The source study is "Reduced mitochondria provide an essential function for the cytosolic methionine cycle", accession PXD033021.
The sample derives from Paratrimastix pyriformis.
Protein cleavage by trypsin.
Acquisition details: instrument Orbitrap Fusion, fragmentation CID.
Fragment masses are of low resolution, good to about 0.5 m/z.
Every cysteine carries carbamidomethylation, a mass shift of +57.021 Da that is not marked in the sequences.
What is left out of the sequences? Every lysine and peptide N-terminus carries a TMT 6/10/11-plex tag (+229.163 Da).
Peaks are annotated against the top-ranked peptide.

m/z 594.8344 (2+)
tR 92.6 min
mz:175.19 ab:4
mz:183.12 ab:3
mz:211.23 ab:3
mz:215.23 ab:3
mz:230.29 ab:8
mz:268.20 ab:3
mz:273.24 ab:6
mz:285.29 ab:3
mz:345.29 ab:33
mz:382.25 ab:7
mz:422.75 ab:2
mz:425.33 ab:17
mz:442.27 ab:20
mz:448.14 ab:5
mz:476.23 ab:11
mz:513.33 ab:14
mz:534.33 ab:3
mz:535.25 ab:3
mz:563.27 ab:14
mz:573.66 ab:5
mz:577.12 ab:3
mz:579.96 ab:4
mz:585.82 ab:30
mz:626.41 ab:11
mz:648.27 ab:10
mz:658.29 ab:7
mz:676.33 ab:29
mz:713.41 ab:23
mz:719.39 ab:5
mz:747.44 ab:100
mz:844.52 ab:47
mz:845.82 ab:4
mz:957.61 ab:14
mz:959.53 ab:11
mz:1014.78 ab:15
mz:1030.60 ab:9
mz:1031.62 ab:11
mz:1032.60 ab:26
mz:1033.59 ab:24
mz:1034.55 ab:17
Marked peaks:
| m/z | ion |
|---|---|
| 175.19 | y1 |
| 345.29 | y3 |
| 442.27 | y4 |
| 513.33 | y5 |
| 626.41 | y6 |
| 713.41 | y7 |
| 844.52 | y8 |
| 422.75 | y8++ |
| 476.23 | b2 |
| 563.27 | b3 |
| 676.33 | b4 |
| 747.44 | b5 |
| 957.61 | b7 |
| 215.23 | y2-NH3 |
| 425.33 | y4-NH3 |
| 658.29 | b4-H2O |
| 448.14 | a2 |
| 719.39 | a5 |
| 585.82 | p-H2O++ |
Possible sequences:
1. DMSLAPLGR | near certain, 99%
Mods: only the fixed ones
Molecular formula: C48[13C]4H90N13[15N]O15S
Calculated monoisotopic mass: 1187.6535 Da
Error: +0.6 ppm
Share of listed intensity explained: 69%
Cleavages seen: 8 of 8
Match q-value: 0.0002
Organism: Paratrimastix pyriformis
Order taken from the database: none